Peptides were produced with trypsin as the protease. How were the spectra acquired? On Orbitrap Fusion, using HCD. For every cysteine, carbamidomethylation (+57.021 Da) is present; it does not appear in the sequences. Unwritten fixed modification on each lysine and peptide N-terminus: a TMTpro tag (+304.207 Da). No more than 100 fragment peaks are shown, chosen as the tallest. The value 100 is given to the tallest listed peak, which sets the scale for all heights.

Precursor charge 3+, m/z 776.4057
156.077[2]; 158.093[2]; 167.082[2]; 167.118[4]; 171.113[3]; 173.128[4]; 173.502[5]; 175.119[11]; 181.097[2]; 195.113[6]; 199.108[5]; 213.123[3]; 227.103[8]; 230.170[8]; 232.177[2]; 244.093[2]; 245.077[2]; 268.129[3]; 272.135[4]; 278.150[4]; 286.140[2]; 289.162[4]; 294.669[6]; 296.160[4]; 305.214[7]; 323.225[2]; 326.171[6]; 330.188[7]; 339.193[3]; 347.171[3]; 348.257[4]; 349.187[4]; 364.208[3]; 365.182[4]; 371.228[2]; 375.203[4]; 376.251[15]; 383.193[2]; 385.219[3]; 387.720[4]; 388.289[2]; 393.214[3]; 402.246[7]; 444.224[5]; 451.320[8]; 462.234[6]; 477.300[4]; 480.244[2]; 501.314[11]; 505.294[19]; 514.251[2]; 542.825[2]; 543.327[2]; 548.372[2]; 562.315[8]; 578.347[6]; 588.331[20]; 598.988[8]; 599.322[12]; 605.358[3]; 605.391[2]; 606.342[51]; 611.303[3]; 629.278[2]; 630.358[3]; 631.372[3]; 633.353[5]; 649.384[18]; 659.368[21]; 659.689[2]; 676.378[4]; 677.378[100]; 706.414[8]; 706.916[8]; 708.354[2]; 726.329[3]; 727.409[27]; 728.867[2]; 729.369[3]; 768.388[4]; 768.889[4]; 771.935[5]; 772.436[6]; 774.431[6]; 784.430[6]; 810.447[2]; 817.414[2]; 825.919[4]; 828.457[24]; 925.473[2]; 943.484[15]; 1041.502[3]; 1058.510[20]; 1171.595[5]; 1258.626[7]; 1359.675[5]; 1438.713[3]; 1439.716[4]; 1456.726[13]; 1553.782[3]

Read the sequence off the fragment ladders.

Since the precursor at m/z 776.4057 has charge 3+, its neutral mass is 2326.195 Da.

y series from the C-terminal end, starting value H2O + H+ (19.018):
y1 175.119: +156.101 = R
y2 289.162: +114.043 = N
y3 402.246: +113.084 = L/I
y4 501.314: +99.068 = V
y5 630.358: +129.044 = E
y6 727.409: +97.051 = P
y7 828.457: +101.048 = T
y8 943.484: +115.027 = D
y9 1058.510: +115.026 = D
y10 1171.595: +113.085 = L/I
y11 1258.626: +87.031 = S
y12 1359.675: +101.049 = T
y13 1456.726: +97.051 = P
y14 1553.782: +97.056 = P
Delta mass, final y ion to intact peptide (MH+): 773.42 = an unresolved gap

Starting from a proton (1.007), the b series reads from the N-terminus:
b1 376.251: +375.244 = A with the terminal +304.21
b2 505.294: +129.043 = E
b3 606.342: +101.048 = T
b4 677.378: +71.036 = A
b5 774.431: +97.053 = P

For the matched peptide, AETAPPPTSIDDTPEVLNR, the calculated mass is 2326.198 Da. The steps do not tell L from I, so the letters chosen there are not shown by the ladders.

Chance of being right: 99%
Assigned peaks:
m/z 175.119: y1
m/z 289.162: y2
m/z 402.246: y3
m/z 501.314: y4
m/z 630.358: y5
m/z 727.409: y6
m/z 364.208: y6^2+
m/z 828.457: y7
m/z 943.484: y8
m/z 1058.510: y9
m/z 1171.595: y10
m/z 1258.626: y11
m/z 1359.675: y12
m/z 1456.726: y13
m/z 728.867: y13^2+
m/z 1553.782: y14
m/z 825.919: y15^2+
m/z 376.251: b1
m/z 505.294: b2
m/z 606.342: b3
m/z 677.378: b4
m/z 774.431: b5
m/z 158.093: y1-NH3
m/z 272.135: y2-NH3
m/z 385.219: y3-NH3
m/z 810.447: y7-H2O
m/z 925.473: y8-H2O
m/z 1438.713: y13-H2O
m/z 768.388: y14-H2O^2+
m/z 817.414: y15-NH3^2+
m/z 588.331: b3-H2O
m/z 659.368: b4-H2O
m/z 348.257: a1
m/z 477.300: a2
m/z 578.347: a3
m/z 649.384: a4
m/z 167.118: internal-PP-CO
m/z 171.113: internal-PT-CO
m/z 181.097: internal-PT-H2O
m/z 195.113: internal-PP
m/z 199.108: internal-PT
m/z 227.103: internal-PE
m/z 268.129: internal-PTS-H2O
m/z 278.150: internal-PPT-H2O
m/z 286.140: internal-PTS
m/z 296.160: internal-PPT
m/z 326.171: internal-PEV
m/z 383.193: internal-PPTS
m/z 393.214: internal-PPPT
m/z 480.244: internal-PPPTS
m/z 514.251: internal-PTSID
m/z 611.303: internal-PPTSID
m/z 629.278: internal-PTSIDD
m/z 305.214: whole tag
m/z 729.369: y13^2+ M+1
m/z 768.889: y14-H2O^2+ M+1
m/z 1439.716: y13-H2O M+1